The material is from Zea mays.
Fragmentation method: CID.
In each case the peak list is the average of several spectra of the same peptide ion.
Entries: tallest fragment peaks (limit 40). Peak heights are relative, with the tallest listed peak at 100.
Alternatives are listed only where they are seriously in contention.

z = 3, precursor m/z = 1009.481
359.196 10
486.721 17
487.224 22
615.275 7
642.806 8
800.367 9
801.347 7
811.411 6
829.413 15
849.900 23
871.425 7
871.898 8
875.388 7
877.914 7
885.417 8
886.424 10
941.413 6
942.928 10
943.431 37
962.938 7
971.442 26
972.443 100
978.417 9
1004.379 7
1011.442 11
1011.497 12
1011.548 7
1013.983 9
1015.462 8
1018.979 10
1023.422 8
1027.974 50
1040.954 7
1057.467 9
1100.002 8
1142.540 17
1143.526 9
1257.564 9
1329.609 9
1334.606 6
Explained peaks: 359.196 is y_3, 875.388 is y_7, 972.443 is y_8, 486.721 is y_8^2, 1257.564 is y_11, 871.898 is y_15^2, 615.275 is b_5, 829.413 is b_7, 1142.540 is b_10, 642.806 is b_12^2, 800.367 is b_14^2, 849.900 is b_15^2, 885.417 is b_16^2, 942.928 is b_17^2, 971.442 is b_18^2, 1027.974 is b_19^2, 1334.606 is b_24^2, 811.411 is b_7-H2O, 962.938 is b_18-NH3^2, 1018.979 is b_19-H2O^2, 1143.526 is b_10+i
Best candidate: VHQYSTLPSEAAWEVADGLPSQDWPSR
Certainty: good
Modified residues: none
Monoisotopic mass: 3025.4206 Da
Explained intensity: 65%
Backbone bonds with an ion: 12 of 26